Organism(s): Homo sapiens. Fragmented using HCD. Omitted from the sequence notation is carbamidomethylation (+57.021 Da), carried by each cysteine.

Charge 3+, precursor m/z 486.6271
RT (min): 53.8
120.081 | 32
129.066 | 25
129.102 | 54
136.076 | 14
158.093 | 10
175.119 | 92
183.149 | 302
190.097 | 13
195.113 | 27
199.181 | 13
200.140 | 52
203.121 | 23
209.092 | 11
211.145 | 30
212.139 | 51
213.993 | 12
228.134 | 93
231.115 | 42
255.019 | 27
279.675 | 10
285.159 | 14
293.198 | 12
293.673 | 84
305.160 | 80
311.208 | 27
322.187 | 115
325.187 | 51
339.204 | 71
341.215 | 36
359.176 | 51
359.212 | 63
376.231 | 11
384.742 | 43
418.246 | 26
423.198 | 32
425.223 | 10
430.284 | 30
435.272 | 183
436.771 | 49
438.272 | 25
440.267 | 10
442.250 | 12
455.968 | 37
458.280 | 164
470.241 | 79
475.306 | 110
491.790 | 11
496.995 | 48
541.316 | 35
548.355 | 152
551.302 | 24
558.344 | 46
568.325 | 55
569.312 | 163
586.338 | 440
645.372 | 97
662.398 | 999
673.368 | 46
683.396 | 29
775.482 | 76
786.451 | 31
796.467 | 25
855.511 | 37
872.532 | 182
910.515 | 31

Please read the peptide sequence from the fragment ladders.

The precursor m/z of 486.6271 at charge 3+ translates to a neutral mass of 1456.859 Da.

Beginning at water plus a proton (19.018), read the y ions from the C-terminus:
y1 175.119: +156.101 = R
y2 322.187: +147.068 = F
y3 435.272: +113.085 = L/I
y4 548.355: +113.083 = L/I
y5 662.398: +114.043 = N
y6 775.482: +113.084 = L/I
y7 872.532: +97.050 = P
Remainder from the last y ion to MH+: 585.33 = a gap that this step does not resolve

The b series is read from the N-terminus and starts from a proton (1.007):
b(n) 359.212: +358.205 = a gap that this step does not resolve
b(n) 458.280: +99.068 = V
b(n) 586.338: +128.058 = Q
b(n) 683.396: +97.058 = P
b(n) 910.515: +227.119 = possibly A + R, or L/I + N, or Q + V (order not shown)

Reading, N- to C-terminus: [gap 358.205]VQPLNLLFR (unresolved stretches are given as masses). Any L could be I.

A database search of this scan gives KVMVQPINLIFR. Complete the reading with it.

KVM weighs 358.204, for the gap of 358.205.
Calculated mass 1456.859 Da; observed 1456.859 Da.

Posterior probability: 0.99
Peak identities:
ion	m/z
y1	175.119
y2	322.187
y3	435.272
y4	548.355
y5	662.398
y6	775.482
y7	872.532
y7(2+)	436.771
b3	359.212
b4	458.280
b5	586.338
b5(2+)	293.673
b6	683.396
b8	910.515
y1-NH3	158.093
y2-NH3	305.160
y3-NH3	418.246
y5-NH3	645.372
y7-NH3	855.511
b2-NH3	211.145
b4-H2O	440.267
b5-H2O	568.325
b5-NH3	569.312
b5-NH3(2+)	285.159
a4	430.284
a5	558.344
internal VQ-CO	200.140
internal VM-CO	203.121
internal VQ	228.134
internal VM	231.115
internal VQP	325.187
internal QPI	339.204
internal INL	341.215
internal MVQ	359.176
internal VQPI	438.272
imm. F	120.081